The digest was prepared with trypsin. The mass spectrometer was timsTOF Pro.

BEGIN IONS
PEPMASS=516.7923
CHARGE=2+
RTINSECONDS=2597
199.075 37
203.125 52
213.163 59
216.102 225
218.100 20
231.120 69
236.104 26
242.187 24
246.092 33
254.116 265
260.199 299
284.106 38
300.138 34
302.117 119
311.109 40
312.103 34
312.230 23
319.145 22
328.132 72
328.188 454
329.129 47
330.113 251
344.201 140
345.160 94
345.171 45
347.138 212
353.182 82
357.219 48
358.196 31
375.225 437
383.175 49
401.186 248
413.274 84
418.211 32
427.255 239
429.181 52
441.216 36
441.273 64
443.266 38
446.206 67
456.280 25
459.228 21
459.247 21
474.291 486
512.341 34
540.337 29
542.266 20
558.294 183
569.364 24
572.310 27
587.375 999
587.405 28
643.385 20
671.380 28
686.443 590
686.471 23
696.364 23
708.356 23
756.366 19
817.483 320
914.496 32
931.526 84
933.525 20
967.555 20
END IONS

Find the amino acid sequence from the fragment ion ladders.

The precursor ion at m/z 516.7923 carries charge 2+, so its neutral mass is 1031.570 Da.

y series (read from the C-terminus; start 19.018, water plus a proton):
y2 260.199: +241.181 = perhaps K + L/I (order unknown)
y3 375.225: +115.026 = D
y4 474.291: +99.066 = V
y5 587.375: +113.084 = L/I
y6 686.443: +99.068 = V
y7 817.483: +131.040 = M
y8 931.526: +114.043 = N
MH+ minus the last y ion: 101.05 = T

In the b series, reading runs from the N-terminus and begins at a proton (1.007):
b(n) 347.138: +346.131 = a gap (residues unknown)
b(n) 446.206: +99.068 = V

So far the sequence reads TNMVLVD{241.181}, with masses in place of the unread parts. L is written for L/I.

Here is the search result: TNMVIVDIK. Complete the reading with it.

241.181 Da is IK, whose residues add up to 241.179.
The whole peptide comes to 1031.569 Da, against 1031.570 measured.

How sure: fairly high
Other contenders: TNMVLVDIK, very low
What each peak is, taking the likeliest candidate:
y2-H2O+ 242.187
internal NM 246.092
y2+ 260.199
internal VIV 312.230
a3+ 319.145
internal IVD 328.188
b3-H2O+ 329.129
b3-NH3+ 330.113
internal MVI 344.201
internal NMV 345.160
b3+ 347.138
y3-NH3+ 358.196
y3+ 375.225
a4+ 418.211
internal VIVD 427.255
b4-NH3+ 429.181
internal IVDI 441.273
internal MVIV 443.266
b4+ 446.206
y4-H2O+ 456.280
y4+ 474.291
b5-NH3+ 542.266
y5-H2O+ 569.364
y5+ 587.375
y6+ 686.443
y7+ 817.483
y8-NH3+ 914.496
y8+ 931.526